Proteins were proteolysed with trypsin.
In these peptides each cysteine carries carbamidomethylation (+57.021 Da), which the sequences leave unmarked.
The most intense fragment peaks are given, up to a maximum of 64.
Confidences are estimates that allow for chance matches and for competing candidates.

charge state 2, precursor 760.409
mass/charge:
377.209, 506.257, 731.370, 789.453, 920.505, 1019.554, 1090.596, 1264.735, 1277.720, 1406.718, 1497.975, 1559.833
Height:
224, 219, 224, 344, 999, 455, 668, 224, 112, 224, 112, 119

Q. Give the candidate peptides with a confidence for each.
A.
* IAASSAVMGLIETTR (0.99)

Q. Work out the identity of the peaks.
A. 920.505 -> y8, 1090.596 -> y10, 1019.554 -> y9, 789.453 -> y7, 377.209 -> y3, 731.370 -> b8, 1406.718 -> y14, 506.257 -> y4

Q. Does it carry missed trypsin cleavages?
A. No missed sites.

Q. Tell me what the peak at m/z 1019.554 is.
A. The ion y9 accounts for m/z 1019.554: the last 9 residues (VMGLIETTR), charge 1+.

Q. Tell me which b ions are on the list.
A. b8.

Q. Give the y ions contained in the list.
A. y3, y4, y7, y8, y9, y10 and y14.